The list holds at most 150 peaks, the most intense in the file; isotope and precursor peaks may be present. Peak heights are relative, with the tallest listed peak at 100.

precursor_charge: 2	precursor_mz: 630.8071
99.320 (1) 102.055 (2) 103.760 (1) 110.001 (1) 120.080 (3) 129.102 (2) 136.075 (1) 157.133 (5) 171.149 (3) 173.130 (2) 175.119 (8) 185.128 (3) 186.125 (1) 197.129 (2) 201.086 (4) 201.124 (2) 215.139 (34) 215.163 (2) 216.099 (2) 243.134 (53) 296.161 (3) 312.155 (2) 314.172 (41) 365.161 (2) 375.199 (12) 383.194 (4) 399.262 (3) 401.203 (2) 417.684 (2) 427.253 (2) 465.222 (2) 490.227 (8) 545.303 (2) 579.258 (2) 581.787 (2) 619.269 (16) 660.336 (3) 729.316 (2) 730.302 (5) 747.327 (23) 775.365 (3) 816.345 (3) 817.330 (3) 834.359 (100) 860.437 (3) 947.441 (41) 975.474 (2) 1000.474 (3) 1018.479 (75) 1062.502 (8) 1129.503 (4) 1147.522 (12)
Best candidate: LEALSQEDAER
Confidence: 99%
Lower-ranked matches: none
Elemental formula: C51H85N15O22; Theoretical neutral mass: 1259.5994 Da; Matched intensity: 91%; Bonds covered: 9 of 10; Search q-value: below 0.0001; Species: Toxoplasma gondii
Annotation:
- 102.055: imm(E)
- 157.133: internal-AL-CO
- 173.130: internal-LS-CO
- 175.119: y1
- 185.128: internal-AL
- 201.086: internal-EA
- 201.124: internal-LS
- 215.139: a2
- 216.099: internal-SQ
- 243.134: b2
- 296.161: b3-H2O
- 314.172: b3
- 365.161: y6-H2O^2
- 375.199: y3
- 399.262: a4
- 401.203: internal-EALS
- 417.684: y7^2
- 427.253: b4
- 465.222: y8-H2O^2
- 490.227: y4
- 619.269: y5
- 729.316: y6-H2O
- 730.302: y6-NH3
- 747.327: y6
- 816.345: y7-H2O
- 817.330: y7-NH3
- 834.359: y7
- 947.441: y8
- 1000.474: y9-H2O
- 1018.479: y9
- 1129.503: y10-H2O
- 1147.522: y10

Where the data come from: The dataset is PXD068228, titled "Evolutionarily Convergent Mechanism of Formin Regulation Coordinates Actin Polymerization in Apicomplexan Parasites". Derived from Toxoplasma gondii ME49. Enzyme: trypsin. Mass spectrometer used: Orbitrap Eclipse.